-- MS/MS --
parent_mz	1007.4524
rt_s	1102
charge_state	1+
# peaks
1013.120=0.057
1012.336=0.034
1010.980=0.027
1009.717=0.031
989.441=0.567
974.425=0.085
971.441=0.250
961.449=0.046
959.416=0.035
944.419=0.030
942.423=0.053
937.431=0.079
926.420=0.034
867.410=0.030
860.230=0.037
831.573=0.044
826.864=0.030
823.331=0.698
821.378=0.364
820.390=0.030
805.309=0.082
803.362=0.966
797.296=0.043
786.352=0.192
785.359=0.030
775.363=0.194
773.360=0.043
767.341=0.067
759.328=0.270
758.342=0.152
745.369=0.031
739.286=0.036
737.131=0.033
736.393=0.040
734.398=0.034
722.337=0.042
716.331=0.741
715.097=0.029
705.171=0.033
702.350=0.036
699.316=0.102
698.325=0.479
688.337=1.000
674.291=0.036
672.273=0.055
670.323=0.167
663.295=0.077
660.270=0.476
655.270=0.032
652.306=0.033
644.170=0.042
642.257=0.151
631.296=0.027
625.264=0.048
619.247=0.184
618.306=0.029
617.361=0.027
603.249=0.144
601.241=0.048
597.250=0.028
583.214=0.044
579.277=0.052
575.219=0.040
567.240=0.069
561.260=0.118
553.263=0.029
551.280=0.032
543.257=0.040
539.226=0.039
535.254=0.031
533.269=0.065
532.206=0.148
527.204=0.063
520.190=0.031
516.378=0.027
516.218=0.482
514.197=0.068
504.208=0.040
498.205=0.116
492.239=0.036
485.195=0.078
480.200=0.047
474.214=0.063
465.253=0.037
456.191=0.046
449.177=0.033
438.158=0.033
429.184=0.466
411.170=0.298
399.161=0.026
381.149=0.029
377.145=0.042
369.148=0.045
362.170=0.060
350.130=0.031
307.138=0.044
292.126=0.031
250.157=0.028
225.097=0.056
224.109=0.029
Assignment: AIYGSSHSW
How sure: 99%
Next best: none
Formula: C46H62N12O14
Bond coverage: 7 of 8
Precursor neutral mass: 1006.445 Da
What each peak is: {"int. SH": 225.097, "y2": 292.126, "int. GSSH": 369.148, "int. SSHS": 399.161, "y3-H2O": 411.170, "y3": 429.184, "b5": 492.239, "y4-H2O": 498.205, "y4": 516.218, "a6": 551.280, "b6-H2O": 561.260, "b6": 579.277, "y5": 603.249, "y6-H2O": 642.257, "y6": 660.270, "a7": 688.337, "b7-H2O": 698.325, "b7": 716.331, "a8": 775.363, "b8-H2O": 785.359, "b8": 803.362, "y7-H2O": 805.309, "y7": 823.331, "precursor-H2O": 989.441}

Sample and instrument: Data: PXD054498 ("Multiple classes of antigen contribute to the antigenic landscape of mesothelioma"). Sampled organism(s): Homo sapiens. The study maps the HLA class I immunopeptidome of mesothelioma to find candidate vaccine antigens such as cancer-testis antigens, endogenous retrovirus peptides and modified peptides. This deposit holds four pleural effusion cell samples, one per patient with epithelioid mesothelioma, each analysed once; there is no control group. Recorded for this sample: material: pleural effusion cells; clinical group: epithelioid malignant pleural mesothelioma; extract: HLA class I peptides (W6/32 immunoprecipitation). Digestion protocol: none (no protease). Acquisition was done on Bruker Daltonics timsTOF series.